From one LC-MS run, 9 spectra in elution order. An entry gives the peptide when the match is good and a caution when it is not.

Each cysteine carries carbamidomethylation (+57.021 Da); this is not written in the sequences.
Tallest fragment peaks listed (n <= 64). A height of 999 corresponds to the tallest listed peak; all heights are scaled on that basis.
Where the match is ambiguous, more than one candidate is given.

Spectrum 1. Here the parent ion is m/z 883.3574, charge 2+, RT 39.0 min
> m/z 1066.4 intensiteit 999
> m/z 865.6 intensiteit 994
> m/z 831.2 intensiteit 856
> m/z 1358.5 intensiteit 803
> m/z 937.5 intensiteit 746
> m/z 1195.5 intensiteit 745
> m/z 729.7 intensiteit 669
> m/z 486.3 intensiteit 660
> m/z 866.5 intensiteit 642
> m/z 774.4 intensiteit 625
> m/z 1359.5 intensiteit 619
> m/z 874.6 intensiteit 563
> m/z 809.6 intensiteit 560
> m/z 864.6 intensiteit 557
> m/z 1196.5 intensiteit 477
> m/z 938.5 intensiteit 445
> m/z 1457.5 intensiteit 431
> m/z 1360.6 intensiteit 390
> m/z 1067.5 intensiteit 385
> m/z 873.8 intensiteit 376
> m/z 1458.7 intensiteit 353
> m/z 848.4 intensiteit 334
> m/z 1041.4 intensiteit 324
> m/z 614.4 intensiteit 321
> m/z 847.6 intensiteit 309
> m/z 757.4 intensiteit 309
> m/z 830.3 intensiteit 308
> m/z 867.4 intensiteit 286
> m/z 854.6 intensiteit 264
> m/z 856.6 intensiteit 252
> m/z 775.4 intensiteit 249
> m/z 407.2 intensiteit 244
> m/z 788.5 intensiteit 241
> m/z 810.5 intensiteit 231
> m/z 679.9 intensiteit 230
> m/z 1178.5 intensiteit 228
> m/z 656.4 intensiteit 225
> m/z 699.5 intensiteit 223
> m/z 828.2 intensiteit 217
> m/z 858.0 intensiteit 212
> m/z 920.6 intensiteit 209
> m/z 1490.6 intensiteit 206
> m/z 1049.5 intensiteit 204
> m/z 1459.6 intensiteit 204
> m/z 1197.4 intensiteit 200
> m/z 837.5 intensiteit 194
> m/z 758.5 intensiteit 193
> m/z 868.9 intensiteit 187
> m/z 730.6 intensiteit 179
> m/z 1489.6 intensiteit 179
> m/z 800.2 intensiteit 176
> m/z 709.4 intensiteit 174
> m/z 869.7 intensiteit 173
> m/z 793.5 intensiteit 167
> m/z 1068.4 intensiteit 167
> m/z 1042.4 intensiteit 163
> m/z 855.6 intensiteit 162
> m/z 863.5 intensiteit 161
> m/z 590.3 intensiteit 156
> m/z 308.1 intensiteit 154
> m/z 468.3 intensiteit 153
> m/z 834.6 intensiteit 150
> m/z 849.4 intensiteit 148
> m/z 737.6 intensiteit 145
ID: FCVYEEYCSNHEK at M+1 - 99%
Mods: only the fixed ones
Bond coverage: 9 of 12
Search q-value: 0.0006
Observed mass: 1764.700 Da (M+1 peak)
Assignments: 614.4 -> y5, 774.4 -> y6 +C, 937.5 -> y7 +Y, 1066.4 -> y8 +E, 1195.5 -> y9 +E, 1358.5 -> y10 +Y, 679.9 -> y10^2+, 1457.5 -> y11 +V, 729.7 -> y11^2+, 809.6 -> y12^2+ +C, 308.1 -> b2 +FC, 407.2 -> b3 +V, 699.5 -> b5 +YE, 828.2 -> b6 +E, 1489.6 -> b11, 1049.5 -> y8-17, 1178.5 -> y9-17, 873.8 -> parent-18^2+, 775.4 -> y6 iso1, 938.5 -> y7 iso1, 1067.5 -> y8 iso1, 1196.5 -> y9 iso1, 1359.5 -> y10 iso1, 1458.7 -> y11 iso1, 1490.6 -> b11 iso1

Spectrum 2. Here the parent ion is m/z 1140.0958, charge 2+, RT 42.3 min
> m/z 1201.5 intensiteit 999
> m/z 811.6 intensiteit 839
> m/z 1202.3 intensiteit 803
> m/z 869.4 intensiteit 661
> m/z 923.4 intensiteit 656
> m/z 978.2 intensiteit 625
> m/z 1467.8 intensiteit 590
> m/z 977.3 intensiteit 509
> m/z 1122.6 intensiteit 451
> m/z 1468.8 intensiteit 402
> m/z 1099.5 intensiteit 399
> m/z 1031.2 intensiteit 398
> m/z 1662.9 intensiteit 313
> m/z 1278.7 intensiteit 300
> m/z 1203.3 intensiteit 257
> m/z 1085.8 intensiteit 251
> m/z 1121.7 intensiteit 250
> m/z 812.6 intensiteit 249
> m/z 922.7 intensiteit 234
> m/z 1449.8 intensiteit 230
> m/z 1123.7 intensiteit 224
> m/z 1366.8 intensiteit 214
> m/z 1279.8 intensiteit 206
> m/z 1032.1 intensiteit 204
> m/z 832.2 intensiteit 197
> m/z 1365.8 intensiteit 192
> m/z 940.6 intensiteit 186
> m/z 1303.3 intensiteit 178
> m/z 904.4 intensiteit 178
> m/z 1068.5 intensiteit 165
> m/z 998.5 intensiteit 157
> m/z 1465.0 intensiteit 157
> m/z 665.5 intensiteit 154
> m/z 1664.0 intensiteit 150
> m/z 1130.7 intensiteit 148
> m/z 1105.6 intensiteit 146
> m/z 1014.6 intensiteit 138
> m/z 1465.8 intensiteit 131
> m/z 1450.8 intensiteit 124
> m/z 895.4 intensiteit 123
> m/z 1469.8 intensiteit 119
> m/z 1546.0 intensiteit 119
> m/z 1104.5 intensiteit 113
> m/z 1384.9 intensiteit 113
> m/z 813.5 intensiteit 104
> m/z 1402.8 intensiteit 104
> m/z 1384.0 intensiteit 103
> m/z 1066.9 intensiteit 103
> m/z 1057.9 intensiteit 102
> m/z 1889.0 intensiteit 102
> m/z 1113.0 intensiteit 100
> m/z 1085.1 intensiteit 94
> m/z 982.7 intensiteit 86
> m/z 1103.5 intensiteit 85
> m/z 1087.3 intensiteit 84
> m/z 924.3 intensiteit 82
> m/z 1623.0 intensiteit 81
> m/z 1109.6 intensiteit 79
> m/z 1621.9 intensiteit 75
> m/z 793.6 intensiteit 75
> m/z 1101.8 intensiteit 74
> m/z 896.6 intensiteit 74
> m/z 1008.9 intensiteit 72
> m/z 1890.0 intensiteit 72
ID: ALVTSGSPAESPLKEPGPAVQDK at M+1 - 98%
Mods: none
Bond coverage: 10 of 22
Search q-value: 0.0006
Observed mass: 2278.177 Da (M+1 peak)
Assignments: 811.6 -> y8, 940.6 -> y9 +E, 1068.5 -> y10 +K, 1278.7 -> y12 +PL, 1365.8 -> y13 +S, 1662.9 -> y16 +PAE, 832.2 -> y16^2+, 1104.5 -> y22^2+, 1467.8 -> b15, 1621.9 -> b17 +PG, 1889.0 -> b20 +PAV, 1008.9 -> b21^2+ +Q, 793.6 -> y8-18, 923.4 -> y9-17, 895.4 -> b10-18, 1449.8 -> b15-18, 1130.7 -> parent-18^2+, 812.6 -> y8 iso1, 924.3 -> y9-17 iso1, 1279.8 -> y12 iso1, 1468.8 -> b15 iso1, 1623.0 -> b17 iso1, 1664.0 -> y16 iso1, 1890.0 -> b20 iso1

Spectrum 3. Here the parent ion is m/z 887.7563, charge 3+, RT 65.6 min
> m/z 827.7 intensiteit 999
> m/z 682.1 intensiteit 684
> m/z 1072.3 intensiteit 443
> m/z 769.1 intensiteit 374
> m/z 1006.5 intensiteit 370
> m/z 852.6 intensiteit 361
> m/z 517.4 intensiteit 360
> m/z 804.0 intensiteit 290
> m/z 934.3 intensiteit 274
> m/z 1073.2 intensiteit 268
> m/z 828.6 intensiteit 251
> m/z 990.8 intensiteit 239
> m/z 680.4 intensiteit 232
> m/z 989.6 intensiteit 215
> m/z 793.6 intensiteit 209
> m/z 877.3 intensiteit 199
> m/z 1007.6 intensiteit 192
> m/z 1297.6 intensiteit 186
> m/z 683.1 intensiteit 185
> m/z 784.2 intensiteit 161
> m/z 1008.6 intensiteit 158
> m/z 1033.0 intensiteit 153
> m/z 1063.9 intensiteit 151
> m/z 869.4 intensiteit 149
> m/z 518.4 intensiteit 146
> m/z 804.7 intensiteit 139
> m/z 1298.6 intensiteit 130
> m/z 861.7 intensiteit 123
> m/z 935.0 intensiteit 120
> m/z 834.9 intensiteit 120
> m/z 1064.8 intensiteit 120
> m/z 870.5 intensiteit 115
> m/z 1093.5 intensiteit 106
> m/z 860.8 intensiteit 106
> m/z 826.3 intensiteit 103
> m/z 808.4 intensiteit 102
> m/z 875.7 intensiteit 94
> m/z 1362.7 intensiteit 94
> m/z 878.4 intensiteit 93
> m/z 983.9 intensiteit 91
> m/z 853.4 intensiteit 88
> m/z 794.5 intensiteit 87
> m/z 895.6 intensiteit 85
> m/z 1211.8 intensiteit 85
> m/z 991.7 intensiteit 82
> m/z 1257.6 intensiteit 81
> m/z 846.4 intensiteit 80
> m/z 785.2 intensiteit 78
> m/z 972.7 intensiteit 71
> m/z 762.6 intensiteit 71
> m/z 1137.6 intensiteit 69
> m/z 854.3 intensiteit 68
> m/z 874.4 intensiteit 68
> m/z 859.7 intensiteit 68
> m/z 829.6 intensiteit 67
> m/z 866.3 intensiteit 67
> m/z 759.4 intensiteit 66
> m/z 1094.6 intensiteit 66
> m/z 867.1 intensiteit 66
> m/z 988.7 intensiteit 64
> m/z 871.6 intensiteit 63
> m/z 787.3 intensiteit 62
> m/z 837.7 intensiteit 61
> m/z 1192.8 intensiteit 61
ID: FQEQFLNVSGM[Oxidation]PQELSQYPCLK at M+2 - 80%; FQEQFLNVSGM[Oxidation]PQ[Deamidated]ELSQYPCLK at M+1 - 10%; FQEQFLN[Deamidated]VSGM[Oxidation]PQELSQYPCLK at M+1 - 5%
Observed mass: 2660.247 Da (M+2 peak)
Assignments, assuming the first: 517.4 -> y4, 808.4 -> y6 +QY, 895.6 -> y7 +S, 1008.6 -> y8 +L, 1137.6 -> y9 +E, 1362.7 -> y11 +PQ, 682.1 -> y11^2+, 784.2 -> y13^2+ +GM[Oxidation], 827.7 -> y14^2+ +S, 877.3 -> y15^2+ +V, 934.3 -> y16^2+ +N, 1192.8 -> y20^2+, 793.6 -> b6, 1006.5 -> b8 +NV, 1093.5 -> b9 +S, 1297.6 -> b11 +GM[Oxidation], 826.3 -> b14^2+ +PQE, 1072.3 -> b18^2+, 989.6 -> b8-17, 680.4 -> y5 or b5, 990.8 -> y17^2+ or b17^2+, 518.4 -> y4 iso1, 794.5 -> b6 iso1, 1007.6 -> b8 iso1, 1094.6 -> b9 iso1, 1298.6 -> b11 iso1

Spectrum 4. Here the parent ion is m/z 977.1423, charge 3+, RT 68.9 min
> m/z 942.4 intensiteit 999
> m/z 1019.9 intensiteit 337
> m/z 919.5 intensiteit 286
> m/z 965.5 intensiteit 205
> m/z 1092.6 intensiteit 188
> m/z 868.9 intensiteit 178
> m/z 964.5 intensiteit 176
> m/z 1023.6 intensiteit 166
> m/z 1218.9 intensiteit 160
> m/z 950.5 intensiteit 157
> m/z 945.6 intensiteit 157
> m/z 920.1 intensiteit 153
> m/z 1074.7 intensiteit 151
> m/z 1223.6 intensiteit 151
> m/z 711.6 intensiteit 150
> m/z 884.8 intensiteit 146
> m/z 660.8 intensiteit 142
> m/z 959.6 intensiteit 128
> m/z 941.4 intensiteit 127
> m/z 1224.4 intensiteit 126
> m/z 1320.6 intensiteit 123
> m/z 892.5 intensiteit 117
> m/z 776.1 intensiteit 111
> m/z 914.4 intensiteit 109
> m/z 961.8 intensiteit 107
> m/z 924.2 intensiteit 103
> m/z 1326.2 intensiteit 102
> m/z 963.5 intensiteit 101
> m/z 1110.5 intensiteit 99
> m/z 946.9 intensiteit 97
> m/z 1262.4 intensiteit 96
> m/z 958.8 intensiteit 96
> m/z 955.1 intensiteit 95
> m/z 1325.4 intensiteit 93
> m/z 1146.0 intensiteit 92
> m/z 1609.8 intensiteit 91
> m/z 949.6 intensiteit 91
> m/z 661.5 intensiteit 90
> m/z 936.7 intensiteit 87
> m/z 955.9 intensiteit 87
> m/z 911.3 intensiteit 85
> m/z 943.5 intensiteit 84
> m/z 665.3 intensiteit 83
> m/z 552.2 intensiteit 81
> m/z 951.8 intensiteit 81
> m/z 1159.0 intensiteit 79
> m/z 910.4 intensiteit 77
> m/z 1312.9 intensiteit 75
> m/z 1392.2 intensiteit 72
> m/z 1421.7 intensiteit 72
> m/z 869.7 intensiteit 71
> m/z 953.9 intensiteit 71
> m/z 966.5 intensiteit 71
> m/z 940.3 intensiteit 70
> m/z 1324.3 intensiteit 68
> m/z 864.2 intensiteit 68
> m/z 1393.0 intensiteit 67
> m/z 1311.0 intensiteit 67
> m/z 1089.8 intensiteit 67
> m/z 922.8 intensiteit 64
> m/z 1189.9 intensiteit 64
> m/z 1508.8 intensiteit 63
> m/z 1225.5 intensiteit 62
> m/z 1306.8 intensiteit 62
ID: AYATSPTSITVTWETPLSGN[Deamidated]GEIQNYK - 95%
Mods: deamidation on N20
Precursor mass error: +0.7 ppm
Bond coverage: 15 of 26
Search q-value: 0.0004
Observed mass: 2928.405 Da
Assignments: 552.2 -> y4, 665.3 -> y5 +I, 1023.6 -> y9, 1110.5 -> y10 +S, 1223.6 -> y11 +L, 1320.6 -> y12 +P, 660.8 -> y12^2+, 1421.7 -> y13 +T, 711.6 -> y13^2+, 776.1 -> y14^2+ +E, 868.9 -> y15^2+ +W, 919.5 -> y16^2+ +T, 1019.9 -> y18^2+ +TV, 1218.9 -> y22^2+, 1262.4 -> y23^2+ +S, 1312.9 -> y24^2+ +T, 892.5 -> b9, 1092.6 -> b11 +TV, 1508.8 -> b14 +TWE, 1609.8 -> b15 +T, 953.9 -> b18^2+ +PLS, 1392.2 -> b26^2+, 1074.7 -> b11-18, 965.5 -> a10, 1224.4 -> y11 iso1

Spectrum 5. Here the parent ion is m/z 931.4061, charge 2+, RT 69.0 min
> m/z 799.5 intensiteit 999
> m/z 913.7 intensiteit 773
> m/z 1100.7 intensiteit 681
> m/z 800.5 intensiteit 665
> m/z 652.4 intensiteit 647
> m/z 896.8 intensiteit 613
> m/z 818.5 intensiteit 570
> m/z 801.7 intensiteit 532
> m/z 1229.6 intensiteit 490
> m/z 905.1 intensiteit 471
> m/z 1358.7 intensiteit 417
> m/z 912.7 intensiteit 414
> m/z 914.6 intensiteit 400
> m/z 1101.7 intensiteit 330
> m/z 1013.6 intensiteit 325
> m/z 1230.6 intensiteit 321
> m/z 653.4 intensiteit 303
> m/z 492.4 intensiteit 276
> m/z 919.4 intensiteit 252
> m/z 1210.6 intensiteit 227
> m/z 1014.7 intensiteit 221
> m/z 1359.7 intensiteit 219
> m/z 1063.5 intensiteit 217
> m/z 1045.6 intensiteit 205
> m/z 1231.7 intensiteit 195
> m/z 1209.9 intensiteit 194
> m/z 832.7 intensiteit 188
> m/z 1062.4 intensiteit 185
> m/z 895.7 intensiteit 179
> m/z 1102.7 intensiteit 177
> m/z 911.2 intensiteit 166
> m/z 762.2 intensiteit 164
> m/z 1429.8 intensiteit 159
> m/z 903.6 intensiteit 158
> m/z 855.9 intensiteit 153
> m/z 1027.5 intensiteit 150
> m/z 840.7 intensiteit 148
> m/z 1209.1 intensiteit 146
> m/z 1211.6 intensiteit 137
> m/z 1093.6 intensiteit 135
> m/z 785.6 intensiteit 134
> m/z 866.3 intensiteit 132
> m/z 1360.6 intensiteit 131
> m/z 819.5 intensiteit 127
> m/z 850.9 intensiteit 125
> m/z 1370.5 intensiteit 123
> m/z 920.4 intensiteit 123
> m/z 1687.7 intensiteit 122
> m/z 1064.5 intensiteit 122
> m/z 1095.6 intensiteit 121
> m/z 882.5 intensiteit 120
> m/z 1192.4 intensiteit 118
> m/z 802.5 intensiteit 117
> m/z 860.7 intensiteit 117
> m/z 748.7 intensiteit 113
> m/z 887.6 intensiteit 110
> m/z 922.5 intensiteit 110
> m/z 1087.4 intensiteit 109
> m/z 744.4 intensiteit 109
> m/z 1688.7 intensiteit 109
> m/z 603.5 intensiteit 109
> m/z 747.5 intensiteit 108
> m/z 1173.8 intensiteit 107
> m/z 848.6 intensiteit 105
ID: MEGN[Deamidated]AEESTLFCFAVR - 95%
Mods: deamidation on N4
Precursor mass error: -2.5 ppm
Bond coverage: 10 of 15
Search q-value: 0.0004
Observed mass: 1860.798 Da
Assignments: 492.4 -> y4, 652.4 -> y5 +C, 799.5 -> y6 +F, 912.7 -> y7 +L, 1013.6 -> y8 +T, 1100.7 -> y9 +S, 1229.6 -> y10 +E, 1358.7 -> y11 +E, 1429.8 -> y12 +A, 762.2 -> b7, 1063.5 -> b10 +STL, 1210.6 -> b11 +F, 1370.5 -> b12 +C, 1687.7 -> b15 +FAV, 744.4 -> b7-18, 1045.6 -> b10-18, 653.4 -> y5 iso1, 800.5 -> y6 iso1, 1014.7 -> y8 iso1, 1064.5 -> b10 iso1, 1101.7 -> y9 iso1, 1211.6 -> b11 iso1, 1230.6 -> y10 iso1, 1359.7 -> y11 iso1, 1688.7 -> b15 iso1

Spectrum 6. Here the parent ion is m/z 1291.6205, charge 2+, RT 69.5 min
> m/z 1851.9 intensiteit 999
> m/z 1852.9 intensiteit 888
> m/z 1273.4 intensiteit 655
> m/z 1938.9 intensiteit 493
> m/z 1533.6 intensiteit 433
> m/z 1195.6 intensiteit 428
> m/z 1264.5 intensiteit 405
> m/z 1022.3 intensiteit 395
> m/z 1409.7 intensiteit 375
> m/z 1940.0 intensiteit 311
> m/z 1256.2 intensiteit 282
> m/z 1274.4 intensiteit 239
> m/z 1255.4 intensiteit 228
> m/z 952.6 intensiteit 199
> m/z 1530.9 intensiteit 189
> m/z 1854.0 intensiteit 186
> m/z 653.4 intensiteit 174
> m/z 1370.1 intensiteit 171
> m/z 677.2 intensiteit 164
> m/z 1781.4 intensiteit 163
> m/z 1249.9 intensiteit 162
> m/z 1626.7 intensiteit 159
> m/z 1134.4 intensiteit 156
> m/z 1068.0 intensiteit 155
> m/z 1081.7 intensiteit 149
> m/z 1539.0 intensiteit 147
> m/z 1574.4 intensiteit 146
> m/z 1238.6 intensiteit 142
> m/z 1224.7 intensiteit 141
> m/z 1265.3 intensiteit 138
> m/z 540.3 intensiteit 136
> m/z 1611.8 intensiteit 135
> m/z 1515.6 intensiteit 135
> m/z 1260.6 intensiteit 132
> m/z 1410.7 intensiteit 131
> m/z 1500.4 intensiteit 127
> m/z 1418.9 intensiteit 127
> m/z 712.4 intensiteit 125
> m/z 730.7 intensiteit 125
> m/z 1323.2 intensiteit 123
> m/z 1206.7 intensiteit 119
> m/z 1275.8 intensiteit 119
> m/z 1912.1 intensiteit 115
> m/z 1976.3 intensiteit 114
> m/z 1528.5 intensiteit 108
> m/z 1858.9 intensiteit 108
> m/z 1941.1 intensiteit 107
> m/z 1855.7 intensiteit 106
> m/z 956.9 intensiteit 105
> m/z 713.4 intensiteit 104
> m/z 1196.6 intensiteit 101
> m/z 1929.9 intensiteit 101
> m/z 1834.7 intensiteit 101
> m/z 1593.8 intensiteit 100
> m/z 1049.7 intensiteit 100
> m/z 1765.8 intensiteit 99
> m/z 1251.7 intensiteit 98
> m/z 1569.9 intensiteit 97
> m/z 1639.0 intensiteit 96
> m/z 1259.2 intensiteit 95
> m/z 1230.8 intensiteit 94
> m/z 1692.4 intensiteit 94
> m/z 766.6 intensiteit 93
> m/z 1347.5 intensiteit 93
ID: QWNLTSPSEETLNEGEILEYTK at M+1 - 98%
Mods: none
Bond coverage: 10 of 21
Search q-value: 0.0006
Observed mass: 2581.226 Da (M+1 peak)
Assignments: 540.3 -> y4, 653.4 -> y5 +L, 766.6 -> y6 +I, 952.6 -> y8 +GE, 1081.7 -> y9 +E, 1195.6 -> y10 +N, 1409.7 -> y12 +TL, 1851.9 -> y16, 1938.9 -> y17 +S, 1273.4 -> b11, 712.4 -> b6-18, 1611.8 -> b14-18, 1196.6 -> y10 iso1, 1274.4 -> b11 iso1, 1410.7 -> y12 iso1, 1852.9 -> y16 iso1, 1940.0 -> y17 iso1

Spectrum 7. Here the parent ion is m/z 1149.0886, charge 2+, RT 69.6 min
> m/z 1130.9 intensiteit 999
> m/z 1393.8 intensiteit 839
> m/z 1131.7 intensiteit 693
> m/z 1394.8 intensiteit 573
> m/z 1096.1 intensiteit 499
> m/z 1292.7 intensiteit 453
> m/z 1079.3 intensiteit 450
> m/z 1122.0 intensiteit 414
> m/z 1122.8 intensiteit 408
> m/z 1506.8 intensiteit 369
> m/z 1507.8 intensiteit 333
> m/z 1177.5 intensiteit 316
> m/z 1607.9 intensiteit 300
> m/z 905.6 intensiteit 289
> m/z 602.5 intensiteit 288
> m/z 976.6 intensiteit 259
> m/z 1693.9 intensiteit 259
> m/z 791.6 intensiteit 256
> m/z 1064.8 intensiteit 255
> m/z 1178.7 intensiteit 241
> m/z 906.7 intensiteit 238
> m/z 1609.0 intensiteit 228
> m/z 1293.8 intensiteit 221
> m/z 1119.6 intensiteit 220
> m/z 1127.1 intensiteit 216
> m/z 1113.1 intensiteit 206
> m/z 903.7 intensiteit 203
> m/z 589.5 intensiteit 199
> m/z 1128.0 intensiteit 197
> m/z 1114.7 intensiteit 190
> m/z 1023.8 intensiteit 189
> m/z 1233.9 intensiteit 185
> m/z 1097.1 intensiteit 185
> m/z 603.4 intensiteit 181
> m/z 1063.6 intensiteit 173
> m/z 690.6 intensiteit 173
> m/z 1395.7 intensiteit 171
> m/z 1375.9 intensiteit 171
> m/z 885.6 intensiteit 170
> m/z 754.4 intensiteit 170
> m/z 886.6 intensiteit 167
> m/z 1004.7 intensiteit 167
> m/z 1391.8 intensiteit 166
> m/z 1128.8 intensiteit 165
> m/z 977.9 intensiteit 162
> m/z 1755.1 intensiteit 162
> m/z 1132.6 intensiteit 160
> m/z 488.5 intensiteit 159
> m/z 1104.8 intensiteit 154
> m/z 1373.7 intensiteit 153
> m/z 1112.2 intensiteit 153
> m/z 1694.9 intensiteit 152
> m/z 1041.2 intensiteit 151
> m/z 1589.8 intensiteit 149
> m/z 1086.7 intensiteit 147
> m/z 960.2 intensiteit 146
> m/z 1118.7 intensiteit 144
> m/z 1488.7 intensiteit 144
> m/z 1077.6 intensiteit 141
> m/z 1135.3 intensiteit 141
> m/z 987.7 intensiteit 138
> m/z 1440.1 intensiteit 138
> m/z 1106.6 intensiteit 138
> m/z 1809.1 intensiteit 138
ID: ELVAEFTLTDNSANTTTSLLR at M+1 - 99%
Mods: none
Bond coverage: 13 of 20
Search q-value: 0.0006
Observed mass: 2296.163 Da (M+1 peak)
Assignments: 488.5 -> y4, 589.5 -> y5 +T, 690.6 -> y6 +T, 791.6 -> y7 +T, 905.6 -> y8 +N, 976.6 -> y9 +A, 1063.6 -> y10 +S, 1177.5 -> y11 +N, 1292.7 -> y12 +D, 1393.8 -> y13 +T, 1506.8 -> y14 +L, 1607.9 -> y15 +T, 1755.1 -> y16 +F, 903.7 -> b8, 1004.7 -> b9 +T, 1119.6 -> b10 +D, 1391.8 -> b13 +NSA, 885.6 -> b8-18, 1373.7 -> b13-18, 1488.7 -> b14-17, 1589.8 -> b15-17, 1178.7 -> y11 iso1, 1293.8 -> y12 iso1, 1394.8 -> y13 iso1, 1507.8 -> y14 iso1, 1609.0 -> y15 iso1

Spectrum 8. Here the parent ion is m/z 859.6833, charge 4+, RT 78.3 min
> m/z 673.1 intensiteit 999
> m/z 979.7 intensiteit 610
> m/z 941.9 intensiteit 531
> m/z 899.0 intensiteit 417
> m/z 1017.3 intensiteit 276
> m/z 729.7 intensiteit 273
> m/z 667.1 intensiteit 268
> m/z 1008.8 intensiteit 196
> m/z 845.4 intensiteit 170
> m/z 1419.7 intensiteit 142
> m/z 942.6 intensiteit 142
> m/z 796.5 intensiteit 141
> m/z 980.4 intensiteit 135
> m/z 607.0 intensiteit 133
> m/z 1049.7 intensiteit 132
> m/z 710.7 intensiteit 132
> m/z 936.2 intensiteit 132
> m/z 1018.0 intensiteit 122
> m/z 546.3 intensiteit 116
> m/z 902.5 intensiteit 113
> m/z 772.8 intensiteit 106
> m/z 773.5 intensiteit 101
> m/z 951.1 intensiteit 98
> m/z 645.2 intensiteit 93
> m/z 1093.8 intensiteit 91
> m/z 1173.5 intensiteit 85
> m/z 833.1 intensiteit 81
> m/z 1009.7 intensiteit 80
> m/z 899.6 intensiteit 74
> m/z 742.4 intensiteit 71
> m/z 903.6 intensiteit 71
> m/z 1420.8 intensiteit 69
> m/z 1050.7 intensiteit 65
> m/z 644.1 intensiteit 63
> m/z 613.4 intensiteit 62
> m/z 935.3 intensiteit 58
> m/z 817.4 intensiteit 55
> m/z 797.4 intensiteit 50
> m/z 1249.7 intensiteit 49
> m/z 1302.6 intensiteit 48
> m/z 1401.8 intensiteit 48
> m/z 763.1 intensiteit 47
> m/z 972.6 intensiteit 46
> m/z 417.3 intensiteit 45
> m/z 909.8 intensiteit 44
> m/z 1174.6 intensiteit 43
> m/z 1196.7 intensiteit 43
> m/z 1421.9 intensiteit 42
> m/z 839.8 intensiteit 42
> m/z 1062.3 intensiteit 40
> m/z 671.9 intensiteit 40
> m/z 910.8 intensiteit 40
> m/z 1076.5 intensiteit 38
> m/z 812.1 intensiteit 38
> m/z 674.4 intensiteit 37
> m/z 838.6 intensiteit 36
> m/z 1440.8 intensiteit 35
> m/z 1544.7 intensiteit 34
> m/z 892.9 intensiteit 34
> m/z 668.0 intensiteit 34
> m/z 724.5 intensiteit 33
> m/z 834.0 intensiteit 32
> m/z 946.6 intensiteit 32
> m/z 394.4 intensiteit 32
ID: GDTLLLECFAEGLPTPHIQWSKPGSELPEGR at M+1 - 85%
Mods: only the fixed ones
Bond coverage: 11 of 30
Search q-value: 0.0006
Observed mass: 3434.704 Da (M+1 peak)
Assignments: 394.4 -> y7^2+, 671.9 -> y12^2+, 909.8 -> y16^2+, 607.0 -> y16^3+, 1008.8 -> y18^2+ +PT, 673.1 -> y18^3+, 1093.8 -> y20^2+ +GL, 729.7 -> y20^3+, 772.8 -> y21^3+ +E, 796.5 -> y22^3+ +A, 845.4 -> y23^3+ +F, 1017.3 -> y27^3+, 613.4 -> b6, 742.4 -> b7 +E, 902.5 -> b8 +C, 1049.7 -> b9 +F, 1249.7 -> b11 +AE, 1419.7 -> b13 +GL, 951.1 -> y17-18^2+, 724.5 -> b7-18, 1401.8 -> b13-18, 710.7 -> y19^3+ or b13^2+, 941.9 -> y25^3+ or y9, 903.6 -> b8 iso1, 1050.7 -> b9 iso1, 1420.8 -> b13 iso1

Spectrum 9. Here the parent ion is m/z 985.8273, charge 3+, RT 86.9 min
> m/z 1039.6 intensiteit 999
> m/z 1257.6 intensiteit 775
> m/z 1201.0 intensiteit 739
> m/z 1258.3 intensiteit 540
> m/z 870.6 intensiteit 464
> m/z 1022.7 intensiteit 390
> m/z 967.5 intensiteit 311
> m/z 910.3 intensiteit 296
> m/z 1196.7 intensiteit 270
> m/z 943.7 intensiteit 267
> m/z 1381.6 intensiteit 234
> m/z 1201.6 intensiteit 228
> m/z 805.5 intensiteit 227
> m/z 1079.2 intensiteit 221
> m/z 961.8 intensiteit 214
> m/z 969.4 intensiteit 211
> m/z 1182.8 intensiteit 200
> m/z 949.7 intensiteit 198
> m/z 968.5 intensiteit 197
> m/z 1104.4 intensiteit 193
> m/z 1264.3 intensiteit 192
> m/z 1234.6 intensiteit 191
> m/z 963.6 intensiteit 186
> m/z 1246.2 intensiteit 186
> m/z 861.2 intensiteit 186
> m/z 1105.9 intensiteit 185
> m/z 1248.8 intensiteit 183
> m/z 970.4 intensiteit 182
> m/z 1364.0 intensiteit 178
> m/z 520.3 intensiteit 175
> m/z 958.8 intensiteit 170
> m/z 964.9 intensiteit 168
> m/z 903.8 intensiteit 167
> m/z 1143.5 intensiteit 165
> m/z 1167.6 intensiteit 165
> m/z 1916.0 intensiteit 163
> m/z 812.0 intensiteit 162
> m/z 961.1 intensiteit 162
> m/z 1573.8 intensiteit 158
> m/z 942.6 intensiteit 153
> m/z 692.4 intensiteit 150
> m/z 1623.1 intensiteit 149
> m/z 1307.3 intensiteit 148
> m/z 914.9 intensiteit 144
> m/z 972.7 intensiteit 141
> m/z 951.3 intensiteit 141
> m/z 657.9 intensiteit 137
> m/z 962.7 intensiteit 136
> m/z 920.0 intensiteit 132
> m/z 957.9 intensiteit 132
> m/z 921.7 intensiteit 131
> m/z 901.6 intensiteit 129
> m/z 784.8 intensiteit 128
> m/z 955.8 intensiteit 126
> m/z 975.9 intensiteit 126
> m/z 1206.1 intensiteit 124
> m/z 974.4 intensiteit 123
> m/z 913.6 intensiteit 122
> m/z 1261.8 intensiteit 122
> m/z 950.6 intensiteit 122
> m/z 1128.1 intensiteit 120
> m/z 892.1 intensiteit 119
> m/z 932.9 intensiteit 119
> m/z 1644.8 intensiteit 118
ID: LNNVLDELSHVFATSFQPHIEECVR at M+1 - 98%
Mods: only the fixed ones
Bond coverage: 15 of 24
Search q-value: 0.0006
Observed mass: 2954.460 Da (M+1 peak)
Assignments: 692.4 -> y5, 805.5 -> y6 +I, 942.6 -> y7 +H, 1039.6 -> y8 +P, 520.3 -> y8^2+, 1167.6 -> y9 +Q, 657.9 -> y10^2+ +F, 1573.8 -> y13 +ATS, 861.2 -> y14^2+ +F, 1022.7 -> y17^2+ +SHV, 1079.2 -> y18^2+ +L, 1143.5 -> y19^2+ +E, 1201.0 -> y20^2+ +D, 1257.6 -> y21^2+ +L, 1307.3 -> y22^2+ +V, 1234.6 -> b11, 1916.0 -> b17, 958.8 -> b17^2+, 1196.7 -> b21^2+, 901.6 -> y15-18^2+, 1248.8 -> y21-18^2+, 812.0 -> b15-18^2+, 949.7 -> b17-18^2+, 1381.6 -> b12 or b24-18^2+

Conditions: Derived from Mus musculus. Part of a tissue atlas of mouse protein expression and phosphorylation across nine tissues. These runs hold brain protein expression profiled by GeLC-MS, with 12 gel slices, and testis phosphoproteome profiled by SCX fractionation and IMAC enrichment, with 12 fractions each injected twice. Recorded for this sample: run type: fraction series; material: brain; extract: whole proteome, in-gel tryptic digest; fraction: 3. The protease here was trypsin. How were the spectra acquired? On LTQ Orbitrap, using CID. MS2 resolution: low (0.5 m/z tolerance).